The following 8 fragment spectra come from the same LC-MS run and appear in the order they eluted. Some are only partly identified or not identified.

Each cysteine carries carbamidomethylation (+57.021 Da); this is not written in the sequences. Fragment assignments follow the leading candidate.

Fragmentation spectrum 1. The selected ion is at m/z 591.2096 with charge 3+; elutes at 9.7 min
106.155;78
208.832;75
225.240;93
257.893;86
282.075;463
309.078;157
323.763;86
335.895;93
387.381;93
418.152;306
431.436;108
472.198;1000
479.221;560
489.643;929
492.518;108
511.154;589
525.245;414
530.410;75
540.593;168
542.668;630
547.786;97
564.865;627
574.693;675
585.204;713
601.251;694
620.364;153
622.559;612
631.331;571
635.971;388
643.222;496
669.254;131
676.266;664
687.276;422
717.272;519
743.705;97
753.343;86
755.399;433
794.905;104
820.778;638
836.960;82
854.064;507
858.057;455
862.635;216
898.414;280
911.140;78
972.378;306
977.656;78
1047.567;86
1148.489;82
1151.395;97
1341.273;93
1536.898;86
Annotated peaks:
418.152 y2
574.693 y7 2+
585.204 precursor-H2O 3+
643.222 y8 2+
Top candidate: DQENHY[Phospho]TDRDY[Phospho]R, strong, 90%
Mods: phosphorylation on Y6 and phosphorylation on Y11; Formula: C66H96N22O32P2; Cleavages seen: 3 of 11; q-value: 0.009

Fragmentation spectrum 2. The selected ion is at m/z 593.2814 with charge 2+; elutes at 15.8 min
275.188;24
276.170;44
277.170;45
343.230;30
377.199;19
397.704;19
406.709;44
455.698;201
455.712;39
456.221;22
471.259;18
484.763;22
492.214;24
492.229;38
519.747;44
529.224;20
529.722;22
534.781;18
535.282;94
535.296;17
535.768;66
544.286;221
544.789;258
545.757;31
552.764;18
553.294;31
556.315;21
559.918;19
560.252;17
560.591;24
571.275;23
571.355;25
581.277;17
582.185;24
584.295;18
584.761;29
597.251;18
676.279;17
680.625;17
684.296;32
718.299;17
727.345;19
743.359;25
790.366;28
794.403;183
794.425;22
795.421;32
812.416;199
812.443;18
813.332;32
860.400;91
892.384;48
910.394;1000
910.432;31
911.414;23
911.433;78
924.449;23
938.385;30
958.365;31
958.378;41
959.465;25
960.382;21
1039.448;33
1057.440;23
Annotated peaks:
276.170 b2
343.230 y3
406.709 y8-H3PO4 2+
455.698 y8 2+
492.229 y4-H2O
519.747 y9 2+
544.286 precursor-H3PO4 2+
544.789 precursor-H3PO4 2+ iso1
584.761 precursor-NH3 2+
684.296 y6
812.416 y8-H3PO4
813.332 y7
892.384 y8-H2O
910.394 y8
1039.448 b9
Top candidate: FKPESSS[Phospho]PVK, moderate, 75%; alternatively FKPESS[Phospho]SPVK, very weak, 15%; alternatively FKPES[Phospho]SSPVK, very weak, 10%

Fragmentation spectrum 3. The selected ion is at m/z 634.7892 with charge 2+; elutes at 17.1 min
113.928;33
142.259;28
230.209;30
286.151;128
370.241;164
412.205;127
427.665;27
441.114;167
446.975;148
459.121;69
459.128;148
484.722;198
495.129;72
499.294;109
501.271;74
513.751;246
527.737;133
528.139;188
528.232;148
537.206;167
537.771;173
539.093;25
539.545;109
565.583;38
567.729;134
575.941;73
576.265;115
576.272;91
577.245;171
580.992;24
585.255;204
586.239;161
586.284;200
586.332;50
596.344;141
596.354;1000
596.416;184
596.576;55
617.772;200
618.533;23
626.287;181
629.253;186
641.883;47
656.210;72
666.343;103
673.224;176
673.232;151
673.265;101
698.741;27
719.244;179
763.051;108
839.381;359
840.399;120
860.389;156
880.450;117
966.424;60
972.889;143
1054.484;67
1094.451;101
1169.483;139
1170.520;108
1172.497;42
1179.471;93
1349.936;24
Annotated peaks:
286.151 y2-NH3
441.114 SQY[Phospho]-H2O internal
459.128 SQY[Phospho] internal
499.294 y4
527.737 y8 2+
585.255 y9 2+
596.354 y5
673.224 b5
839.381 y6
1054.484 y8
1094.451 b9
1169.483 y9
Top candidate: VDSQY[Phospho]PPVQR, very strong, 99%
Mods: phosphorylation on Y5; Formula: C52H82N15O20P; Cleavages seen: 6 of 9; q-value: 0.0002

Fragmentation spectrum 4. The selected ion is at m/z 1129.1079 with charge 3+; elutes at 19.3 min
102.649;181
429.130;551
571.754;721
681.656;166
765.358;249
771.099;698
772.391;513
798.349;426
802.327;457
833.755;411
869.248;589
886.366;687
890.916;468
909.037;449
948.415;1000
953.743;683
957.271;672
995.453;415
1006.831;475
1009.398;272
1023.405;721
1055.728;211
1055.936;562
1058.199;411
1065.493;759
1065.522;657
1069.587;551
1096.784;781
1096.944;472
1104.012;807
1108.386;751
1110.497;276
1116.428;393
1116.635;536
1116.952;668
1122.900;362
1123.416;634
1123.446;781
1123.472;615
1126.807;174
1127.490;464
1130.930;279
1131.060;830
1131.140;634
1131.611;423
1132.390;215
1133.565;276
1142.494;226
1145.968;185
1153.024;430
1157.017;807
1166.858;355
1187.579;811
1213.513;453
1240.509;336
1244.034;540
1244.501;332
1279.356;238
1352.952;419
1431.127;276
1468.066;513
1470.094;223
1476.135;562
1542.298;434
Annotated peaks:
429.130 b4-H2O
571.754 y9 2+
802.327 y6-NH3
890.916 y15 2+
948.415 y16 2+
1123.446 precursor-NH3 3+
1142.494 y9
1157.017 y21 2+
1213.513 y10
1244.034 y23 2+
1468.066 b28-H2O 2+
1470.094 y27 2+
Top candidate: SDDES[Phospho]PSTSSGSSDADQRDPAAPEPEEQEER, very weak, 30%; alternatively S[Phospho]DDESPSTSSGSSDADQRDPAAPEPEEQEER, very weak, 10%; alternatively SDDESPS[Phospho]TSSGSSDADQRDPAAPEPEEQEER, very weak, 10%

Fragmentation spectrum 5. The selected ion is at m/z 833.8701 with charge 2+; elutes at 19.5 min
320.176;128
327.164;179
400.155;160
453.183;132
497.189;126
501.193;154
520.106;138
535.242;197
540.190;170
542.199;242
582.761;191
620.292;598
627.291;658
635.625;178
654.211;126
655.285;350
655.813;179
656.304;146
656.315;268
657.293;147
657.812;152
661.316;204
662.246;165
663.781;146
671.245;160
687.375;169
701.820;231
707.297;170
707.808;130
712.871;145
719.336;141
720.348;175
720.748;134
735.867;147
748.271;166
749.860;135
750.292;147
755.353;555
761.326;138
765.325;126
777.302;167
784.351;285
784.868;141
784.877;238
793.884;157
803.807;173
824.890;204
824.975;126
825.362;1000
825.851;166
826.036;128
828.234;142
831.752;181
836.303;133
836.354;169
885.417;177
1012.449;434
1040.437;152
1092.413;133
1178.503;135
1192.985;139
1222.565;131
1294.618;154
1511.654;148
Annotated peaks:
542.199 b4
620.292 y11 2+
627.291 y6
655.285 b5
655.813 y12 2+
656.315 y12 2+ iso1
755.353 y7
784.877 precursor-H3PO4 2+
825.362 precursor-NH3 2+
1012.449 y9
1040.437 b8
1222.565 y11-NH3
Top candidate: Y[Phospho]LANIEQQHGNSGR, strong, 90%
Mods: phosphorylation on Y1; Formula: C66H104N23O26P; Cleavages seen: 6 of 13; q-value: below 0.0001

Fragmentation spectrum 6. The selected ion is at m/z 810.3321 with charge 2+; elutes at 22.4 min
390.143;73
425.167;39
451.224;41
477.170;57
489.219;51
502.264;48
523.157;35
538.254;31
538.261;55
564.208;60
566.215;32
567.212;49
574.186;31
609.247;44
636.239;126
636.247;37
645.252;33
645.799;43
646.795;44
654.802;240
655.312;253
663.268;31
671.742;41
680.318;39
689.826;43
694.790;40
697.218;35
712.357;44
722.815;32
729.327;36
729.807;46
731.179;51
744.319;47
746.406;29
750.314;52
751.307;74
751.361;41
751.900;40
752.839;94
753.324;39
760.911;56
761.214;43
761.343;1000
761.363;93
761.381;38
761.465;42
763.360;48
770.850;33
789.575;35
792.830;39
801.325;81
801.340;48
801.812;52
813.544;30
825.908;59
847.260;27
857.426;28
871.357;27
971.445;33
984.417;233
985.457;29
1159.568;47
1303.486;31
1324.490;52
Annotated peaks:
390.143 y2
477.170 y3
523.157 b5
538.261 b6-H3PO4
564.208 y4
636.239 b6
645.252 y5-H2O
645.799 y11-H2O 2+
654.802 y11 2+
663.268 y5
750.314 y6
761.343 precursor-H3PO4 2+
801.325 precursor-H2O 2+
801.812 precursor-NH3 2+
984.417 y8
Top candidate: SGS[Phospho]PNLPHSVSSY[Phospho]K, moderate, 75%; alternatively S[Phospho]GSPNLPHSVSSY[Phospho]K, very weak, 25%

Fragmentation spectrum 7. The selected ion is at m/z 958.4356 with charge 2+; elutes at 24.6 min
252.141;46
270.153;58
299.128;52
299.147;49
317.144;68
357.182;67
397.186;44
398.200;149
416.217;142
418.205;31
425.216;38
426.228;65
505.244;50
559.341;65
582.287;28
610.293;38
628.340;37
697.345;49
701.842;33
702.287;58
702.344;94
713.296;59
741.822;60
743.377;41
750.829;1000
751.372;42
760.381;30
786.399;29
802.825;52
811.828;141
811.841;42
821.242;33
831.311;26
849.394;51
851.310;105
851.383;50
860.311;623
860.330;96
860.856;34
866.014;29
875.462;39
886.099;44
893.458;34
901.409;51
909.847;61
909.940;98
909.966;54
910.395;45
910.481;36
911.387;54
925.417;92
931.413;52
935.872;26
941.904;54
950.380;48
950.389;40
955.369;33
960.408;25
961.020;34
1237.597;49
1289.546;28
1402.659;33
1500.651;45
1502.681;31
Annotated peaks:
317.144 b3
398.200 b4-H2O
416.217 b4
425.216 y3
582.287 b6-H3PO4
610.293 y5
701.842 y13-H3PO4 2+
741.822 y13-H2O 2+
750.829 y13 2+
751.372 y14-H3PO4 2+
925.417 y8
1289.546 b12-NH3
1402.659 y13-H3PO4
1500.651 y13
Top candidate: SQTVPS[Phospho]PTINNSGQYSR, moderate, 80%; alternatively SQTVPSPT[Phospho]INNSGQYSR, very weak, 10%

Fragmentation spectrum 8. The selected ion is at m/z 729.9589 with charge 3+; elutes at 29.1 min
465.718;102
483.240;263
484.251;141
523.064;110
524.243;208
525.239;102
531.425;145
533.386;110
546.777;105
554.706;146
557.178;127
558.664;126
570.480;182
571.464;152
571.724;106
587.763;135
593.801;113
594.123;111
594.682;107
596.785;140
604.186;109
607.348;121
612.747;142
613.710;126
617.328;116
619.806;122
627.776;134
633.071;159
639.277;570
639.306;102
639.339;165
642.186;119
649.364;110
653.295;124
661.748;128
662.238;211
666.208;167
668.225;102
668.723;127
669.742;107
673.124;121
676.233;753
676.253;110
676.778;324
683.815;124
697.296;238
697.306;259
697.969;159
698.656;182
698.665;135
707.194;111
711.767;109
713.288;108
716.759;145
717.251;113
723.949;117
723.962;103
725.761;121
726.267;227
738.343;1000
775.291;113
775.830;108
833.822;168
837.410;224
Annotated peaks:
483.240 y8 2+
524.243 y4
639.277 y5
676.233 b11 2+
676.778 b12-H3PO4 2+
697.296 precursor-H3PO4 3+
697.306 y12-H3PO4 2+
716.759 b12-H2O 2+
717.251 b12-NH3 2+
723.949 precursor-H2O 3+
725.761 b12 2+
738.343 y6
775.291 b13 2+
837.410 y7
Top candidate: QTRS[Phospho]SGS[Phospho]ETEQVVDFSDR, very weak, 15%; alternatively QTRSS[Phospho]GS[Phospho]ETEQVVDFSDR, very weak, 15%; alternatively QTRS[Phospho]S[Phospho]GSETEQVVDFSDR, very weak, 10%; alternatively QTRS[Phospho]SGSET[Phospho]EQVVDFSDR, very weak, 10%

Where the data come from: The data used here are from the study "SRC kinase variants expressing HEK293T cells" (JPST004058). The sample was obtained from Homo sapiens. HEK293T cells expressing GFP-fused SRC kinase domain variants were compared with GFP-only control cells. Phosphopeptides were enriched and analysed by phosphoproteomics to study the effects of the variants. Recorded for this sample: strain: HEK293T; material: cell lysate; extract: TiO2 phosphopeptide enrichment. Enzyme used for proteolysis: trypsin.